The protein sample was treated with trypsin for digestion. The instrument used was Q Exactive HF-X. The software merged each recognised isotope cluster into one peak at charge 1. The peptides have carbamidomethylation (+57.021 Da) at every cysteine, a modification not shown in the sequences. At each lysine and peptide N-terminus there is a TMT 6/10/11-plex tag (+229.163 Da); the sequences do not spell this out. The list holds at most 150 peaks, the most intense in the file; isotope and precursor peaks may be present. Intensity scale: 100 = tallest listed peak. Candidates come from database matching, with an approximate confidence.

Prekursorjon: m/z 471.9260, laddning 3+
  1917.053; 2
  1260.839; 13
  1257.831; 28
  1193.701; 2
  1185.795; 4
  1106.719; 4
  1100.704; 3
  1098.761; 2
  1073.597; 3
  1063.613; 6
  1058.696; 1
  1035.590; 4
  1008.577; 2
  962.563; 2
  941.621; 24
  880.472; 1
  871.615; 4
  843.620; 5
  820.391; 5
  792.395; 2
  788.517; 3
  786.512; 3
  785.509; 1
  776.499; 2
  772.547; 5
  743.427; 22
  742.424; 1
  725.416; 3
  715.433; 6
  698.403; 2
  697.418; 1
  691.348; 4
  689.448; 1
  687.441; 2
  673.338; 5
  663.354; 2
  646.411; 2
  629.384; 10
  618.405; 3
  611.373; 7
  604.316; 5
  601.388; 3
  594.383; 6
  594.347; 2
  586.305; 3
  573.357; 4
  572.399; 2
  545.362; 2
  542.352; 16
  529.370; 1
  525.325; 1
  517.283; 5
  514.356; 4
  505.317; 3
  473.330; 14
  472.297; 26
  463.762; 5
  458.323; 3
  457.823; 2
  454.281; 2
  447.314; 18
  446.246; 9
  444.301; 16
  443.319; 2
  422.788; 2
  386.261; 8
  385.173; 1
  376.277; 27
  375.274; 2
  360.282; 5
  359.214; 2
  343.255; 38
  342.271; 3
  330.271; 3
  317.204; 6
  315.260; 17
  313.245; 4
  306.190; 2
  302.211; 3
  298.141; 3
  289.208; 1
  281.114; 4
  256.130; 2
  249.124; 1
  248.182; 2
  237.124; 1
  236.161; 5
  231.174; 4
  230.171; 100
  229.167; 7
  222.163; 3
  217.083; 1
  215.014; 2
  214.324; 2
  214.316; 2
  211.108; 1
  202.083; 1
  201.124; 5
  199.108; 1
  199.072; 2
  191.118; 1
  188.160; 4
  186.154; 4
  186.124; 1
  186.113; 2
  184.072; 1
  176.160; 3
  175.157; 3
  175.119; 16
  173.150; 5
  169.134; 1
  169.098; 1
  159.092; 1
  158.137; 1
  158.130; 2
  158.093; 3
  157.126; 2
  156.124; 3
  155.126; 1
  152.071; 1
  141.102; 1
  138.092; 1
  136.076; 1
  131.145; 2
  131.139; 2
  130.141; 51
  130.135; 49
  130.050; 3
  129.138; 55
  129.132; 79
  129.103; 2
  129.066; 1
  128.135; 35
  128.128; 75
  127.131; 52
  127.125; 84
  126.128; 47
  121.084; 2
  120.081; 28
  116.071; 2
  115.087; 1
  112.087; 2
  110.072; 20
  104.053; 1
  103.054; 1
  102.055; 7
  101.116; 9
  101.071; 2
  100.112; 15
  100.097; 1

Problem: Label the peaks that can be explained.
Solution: 230.17 whole tag; 127.13 reporter; 129.13 reporter; 128.13 reporter; 129.14 reporter; 127.13 reporter; 130.14 reporter; 130.14 reporter; 126.13 reporter; 128.14 reporter; 120.08 F immonium; 376.28 y1; 447.31 y2; 446.25 b2; 102.06 E immonium; 317.20 b1; 594.38 y3; 604.32 b4; 517.28 b3; 820.39 b6; 673.34 b5-H2O; 231.17 whole tag+i; 691.35 b5; 586.31 b4-H2O; 792.40 a6; 663.35 a5; 121.08 F immonium+i; 131.14 reporter; 131.15 reporter; 880.47 y6-NH3; 289.21 a1

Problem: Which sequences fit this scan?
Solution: SEASSEFAK
Reliability: high